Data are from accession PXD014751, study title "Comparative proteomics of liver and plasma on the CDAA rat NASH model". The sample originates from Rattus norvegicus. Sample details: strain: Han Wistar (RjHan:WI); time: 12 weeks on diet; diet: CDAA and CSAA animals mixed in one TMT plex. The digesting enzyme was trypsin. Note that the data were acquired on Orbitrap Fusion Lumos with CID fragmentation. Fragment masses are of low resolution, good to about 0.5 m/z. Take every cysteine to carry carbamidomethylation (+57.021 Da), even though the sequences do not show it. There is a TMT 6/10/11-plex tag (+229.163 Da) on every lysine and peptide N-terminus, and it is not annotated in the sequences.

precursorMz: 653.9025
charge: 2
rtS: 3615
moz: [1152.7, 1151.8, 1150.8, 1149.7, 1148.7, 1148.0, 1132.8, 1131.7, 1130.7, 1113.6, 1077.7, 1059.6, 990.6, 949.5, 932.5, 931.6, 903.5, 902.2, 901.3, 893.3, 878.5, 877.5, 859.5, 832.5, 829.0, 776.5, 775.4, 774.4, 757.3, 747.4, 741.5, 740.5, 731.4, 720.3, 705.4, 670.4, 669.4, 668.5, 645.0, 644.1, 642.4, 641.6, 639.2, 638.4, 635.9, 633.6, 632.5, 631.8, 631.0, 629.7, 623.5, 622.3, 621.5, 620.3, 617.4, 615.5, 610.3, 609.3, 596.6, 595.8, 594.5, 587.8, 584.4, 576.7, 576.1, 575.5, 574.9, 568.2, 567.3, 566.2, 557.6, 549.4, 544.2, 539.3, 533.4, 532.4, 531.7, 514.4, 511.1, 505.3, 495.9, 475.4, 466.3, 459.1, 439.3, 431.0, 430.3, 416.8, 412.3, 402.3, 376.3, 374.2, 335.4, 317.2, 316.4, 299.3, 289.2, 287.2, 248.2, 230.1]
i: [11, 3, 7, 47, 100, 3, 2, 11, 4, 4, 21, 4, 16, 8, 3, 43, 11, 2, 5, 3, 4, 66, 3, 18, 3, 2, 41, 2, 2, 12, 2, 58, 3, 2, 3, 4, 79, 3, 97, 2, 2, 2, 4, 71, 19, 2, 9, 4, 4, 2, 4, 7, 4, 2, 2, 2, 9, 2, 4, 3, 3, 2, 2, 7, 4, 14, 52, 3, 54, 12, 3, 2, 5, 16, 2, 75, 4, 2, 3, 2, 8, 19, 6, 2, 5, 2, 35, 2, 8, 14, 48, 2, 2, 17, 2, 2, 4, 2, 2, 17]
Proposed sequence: SIHAHGVK
Estimated confidence: 0.99
Modified residues: only the fixed ones | Formula: C53[13C]8H101N15[15N]2O14 | Theoretical neutral mass: 1305.7923 Da | Mass error: -1.4 ppm | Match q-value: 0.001 | Observed mass: 1305.790 Da | Cleavage: one end was not made by the enzyme
Annotation:
a1+: 289.2
b1+: 317.2
y1+: 376.3
a2+: 402.3
b2-H2O+: 412.3
b2+: 430.3
y6++: 439.3
y2+: 475.4
y7++: 495.9
y3-H2O+: 514.4
y3+: 532.4
y3+ 13C: 533.4
a3+: 539.3
b3-H2O+: 549.4
b3+: 567.3
b3+ 13C: 568.2
b4-H2O+: 620.3
b4+: 638.4
b4+ 13C: 639.2
p-H2O++: 645.0
y4+: 669.4
y4+ 13C: 670.4
y5+: 740.5
y5+ 13C: 741.5
a5+: 747.4
b5+: 775.4
b5+ 13C: 776.5
b6+: 832.5
y6-H2O+: 859.5
y6+: 877.5
y6+ 13C: 878.5
a7+: 903.5
b7+: 931.6
b7+ 13C: 932.5
y7+: 990.6